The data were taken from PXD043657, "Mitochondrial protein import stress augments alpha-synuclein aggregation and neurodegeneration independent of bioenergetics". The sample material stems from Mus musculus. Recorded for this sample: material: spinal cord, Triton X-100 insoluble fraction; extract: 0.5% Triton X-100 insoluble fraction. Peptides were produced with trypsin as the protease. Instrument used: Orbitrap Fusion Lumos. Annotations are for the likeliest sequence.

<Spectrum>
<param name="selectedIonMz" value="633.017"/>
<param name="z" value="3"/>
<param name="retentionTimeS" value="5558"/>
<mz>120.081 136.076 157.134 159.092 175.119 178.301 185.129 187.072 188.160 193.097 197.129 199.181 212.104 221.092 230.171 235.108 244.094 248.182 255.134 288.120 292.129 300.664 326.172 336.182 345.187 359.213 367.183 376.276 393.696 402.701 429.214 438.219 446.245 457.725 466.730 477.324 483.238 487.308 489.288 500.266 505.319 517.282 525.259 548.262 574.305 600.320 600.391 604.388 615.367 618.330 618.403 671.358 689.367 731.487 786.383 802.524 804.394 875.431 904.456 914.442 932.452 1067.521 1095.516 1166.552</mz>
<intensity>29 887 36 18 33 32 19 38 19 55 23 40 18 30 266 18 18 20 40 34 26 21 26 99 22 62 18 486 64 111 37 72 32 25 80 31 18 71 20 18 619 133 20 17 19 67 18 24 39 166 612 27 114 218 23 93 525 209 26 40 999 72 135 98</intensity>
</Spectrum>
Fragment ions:
| m/z | ion |
|---|---|
| 376.276 | y1 |
| 505.319 | y2 |
| 618.403 | y3 |
| 731.487 | y4 |
| 802.524 | y5 |
| 359.213 | b1 |
| 446.245 | b2 |
| 517.282 | b3 |
| 618.330 | b4 |
| 689.367 | b5 |
| 804.394 | b6 |
| 875.431 | b7 |
| 932.452 | b8 |
| 1095.516 | b9 |
| 1166.552 | b10 |
| 487.308 | y2-H2O |
| 600.391 | y3-H2O |
| 600.320 | b4-H2O |
| 671.358 | b5-H2O |
| 786.383 | b6-H2O |
| 914.442 | b8-H2O |
| 489.288 | a3 |
| 904.456 | a8 |
| 1067.521 | a9 |
| 157.134 | int AI-CO |
| 185.129 | int AI |
| 187.072 | int AD |
| 193.097 | int GY-CO |
| 221.092 | int GY |
| 235.108 | int YA |
| 244.094 | int DAG |
| 288.120 | int TAD |
| 292.129 | int AGY |
| 136.076 | imm Y |
| 230.171 | intact tag |
Matches:
1) [TMT6plex]-ESATADAGYAILEK[TMT6plex], 99%
Modified residues: a TMT 6/10/11-plex tag on the N-terminus and a TMT 6/10/11-plex tag on K14
Cleavages seen: 13 of 13
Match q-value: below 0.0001
From protein: RNA-binding protein 10 (Rbm10, Q99KG3)
Organism: Mus musculus